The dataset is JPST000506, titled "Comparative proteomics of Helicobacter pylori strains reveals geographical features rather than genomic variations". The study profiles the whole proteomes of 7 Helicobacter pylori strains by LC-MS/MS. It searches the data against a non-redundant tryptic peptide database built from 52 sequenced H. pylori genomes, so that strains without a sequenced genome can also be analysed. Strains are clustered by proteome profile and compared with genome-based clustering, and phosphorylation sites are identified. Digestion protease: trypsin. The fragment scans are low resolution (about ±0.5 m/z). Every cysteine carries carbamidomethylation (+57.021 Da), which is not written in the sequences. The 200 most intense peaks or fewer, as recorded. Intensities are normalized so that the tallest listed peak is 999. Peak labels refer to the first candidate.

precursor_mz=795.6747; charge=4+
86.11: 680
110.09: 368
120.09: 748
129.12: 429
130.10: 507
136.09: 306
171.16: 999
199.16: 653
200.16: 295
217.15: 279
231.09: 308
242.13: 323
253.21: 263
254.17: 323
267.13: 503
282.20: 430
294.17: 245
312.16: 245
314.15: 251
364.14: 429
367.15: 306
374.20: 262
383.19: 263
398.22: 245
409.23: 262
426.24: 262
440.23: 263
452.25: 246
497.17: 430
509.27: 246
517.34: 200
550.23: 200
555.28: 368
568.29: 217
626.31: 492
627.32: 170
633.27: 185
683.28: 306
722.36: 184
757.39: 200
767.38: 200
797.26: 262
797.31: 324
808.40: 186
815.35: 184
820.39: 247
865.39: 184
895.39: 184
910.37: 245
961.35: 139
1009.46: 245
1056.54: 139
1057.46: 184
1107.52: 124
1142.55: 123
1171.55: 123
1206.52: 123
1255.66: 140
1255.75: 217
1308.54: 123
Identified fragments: 171.16 -> b(2), 120.09 -> immonium F, 86.11 -> immonium L/I, 497.17 -> b(11)++, 129.12 -> y(1)-H2O, 110.09 -> immonium H, 242.13 -> y(2)-H2O, 254.17 -> b(3)-H2O, 136.09 -> immonium Y, 367.15 -> b(4)-H2O, 383.19 -> b(8)++, 452.25 -> y(4)-H2O, 815.35 -> b(16)++, 1057.46 -> b(21)++
Shortlist:
  VATLNAGHAASM(+15.99)IFNNLVDSATGFYQPLIK [0.80]